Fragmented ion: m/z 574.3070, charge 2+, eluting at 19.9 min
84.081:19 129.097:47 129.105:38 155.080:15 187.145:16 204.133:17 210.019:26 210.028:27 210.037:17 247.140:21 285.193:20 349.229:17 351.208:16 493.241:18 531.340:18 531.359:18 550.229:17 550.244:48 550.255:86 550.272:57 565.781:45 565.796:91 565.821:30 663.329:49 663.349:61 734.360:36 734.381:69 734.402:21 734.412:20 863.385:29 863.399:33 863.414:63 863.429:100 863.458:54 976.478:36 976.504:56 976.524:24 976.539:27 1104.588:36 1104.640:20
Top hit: (carb)-KIEALGSSSGR
Estimated confidence: strong
Elemental formula: C46H82N16O18
Calculated monoisotopic mass: 1146.5993 Da
Share of listed intensity explained: 36%
Backbone bonds with an ion: 6 of 10
Residues whose order the peaks leave open: S7-R11
Assignments: Imm-K-NH3 84.081 | b_2 285.193 | y_5 493.241 | y_6 550.255 | p-NH3²⁺ 565.796 | y_7 663.349 | y_8 734.381 | y_9 863.429 | y_10 976.504

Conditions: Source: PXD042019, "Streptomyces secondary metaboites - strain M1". The sample is from Streptomyces globisporus. Mycelium sonicated in ammonium bicarbonate, TCA/acetone precipitation, reduction, alkylation, trypsin/Lys-C digestion; microflow C18 LC (90 min gradient) on TripleTOF 5600, positive ESI, data-dependent acquisition. Conditions of this sample: strain: M1 (rhizosphere isolate); material: mycelium (intracellular proteins); time: 3 days; extract: tryptic/Lys-C peptides of TCA-precipitated protein. Digest: trypsin. The mass spectrometer was TripleTOF 5600.